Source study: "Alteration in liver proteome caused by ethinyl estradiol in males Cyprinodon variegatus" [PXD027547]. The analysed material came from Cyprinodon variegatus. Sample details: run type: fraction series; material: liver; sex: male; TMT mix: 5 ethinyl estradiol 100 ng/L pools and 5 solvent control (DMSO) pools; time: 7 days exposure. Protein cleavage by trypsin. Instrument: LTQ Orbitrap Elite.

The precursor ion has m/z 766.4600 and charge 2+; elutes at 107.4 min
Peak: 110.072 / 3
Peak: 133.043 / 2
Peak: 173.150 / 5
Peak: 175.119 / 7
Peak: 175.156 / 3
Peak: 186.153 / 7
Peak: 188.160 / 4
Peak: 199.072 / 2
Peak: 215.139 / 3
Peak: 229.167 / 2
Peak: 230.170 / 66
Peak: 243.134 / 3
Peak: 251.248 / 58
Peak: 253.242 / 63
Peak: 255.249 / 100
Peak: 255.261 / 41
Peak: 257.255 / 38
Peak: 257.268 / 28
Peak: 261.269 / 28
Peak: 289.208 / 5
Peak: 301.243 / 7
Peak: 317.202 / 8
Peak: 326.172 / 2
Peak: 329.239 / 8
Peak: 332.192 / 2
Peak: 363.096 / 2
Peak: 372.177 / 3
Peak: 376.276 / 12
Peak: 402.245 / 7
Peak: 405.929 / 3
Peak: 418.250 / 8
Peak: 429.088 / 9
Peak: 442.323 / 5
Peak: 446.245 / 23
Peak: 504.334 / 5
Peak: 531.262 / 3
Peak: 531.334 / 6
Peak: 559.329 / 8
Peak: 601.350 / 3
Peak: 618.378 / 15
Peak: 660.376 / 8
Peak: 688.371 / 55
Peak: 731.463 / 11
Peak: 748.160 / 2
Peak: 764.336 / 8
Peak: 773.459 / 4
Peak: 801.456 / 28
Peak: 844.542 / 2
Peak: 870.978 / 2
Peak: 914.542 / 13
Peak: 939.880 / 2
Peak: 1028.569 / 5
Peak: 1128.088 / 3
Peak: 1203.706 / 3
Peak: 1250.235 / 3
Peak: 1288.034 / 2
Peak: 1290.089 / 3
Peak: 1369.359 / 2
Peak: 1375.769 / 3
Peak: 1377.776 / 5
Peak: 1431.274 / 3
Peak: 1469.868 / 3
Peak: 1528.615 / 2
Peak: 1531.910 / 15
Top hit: (tmt)-SELEIINQK(tmt)
Est. probability: 0.99
Modified residues: a TMT 6/10/11-plex tag on the N-terminus and a TMT 6/10/11-plex tag on K9
Formula: C62[13C]8H120N14[15N]2O21
Calculated monoisotopic mass: 1530.9023 Da
Precursor mass error: +2.1 ppm
Share of listed intensity explained: 38%
Bond coverage: 8 of 8
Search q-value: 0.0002
Observed mass: 1530.905 Da
Order not shown by the fragments: none
Peak assignments:
376.276,y(1)
504.334,y(2)
618.378,y(3)
731.463,y(4)
844.542,y(5)
317.202,b(1)
446.245,b(2)
559.329,b(3)
688.371,b(4)
801.456,b(5)
914.542,b(6)
601.350,y(3)-NH3
289.208,a(1)
418.250,a(2)
531.334,a(3)
660.376,a(4)
773.459,a(5)
1531.910,precursor
372.177,int. ELE
230.170,intact tag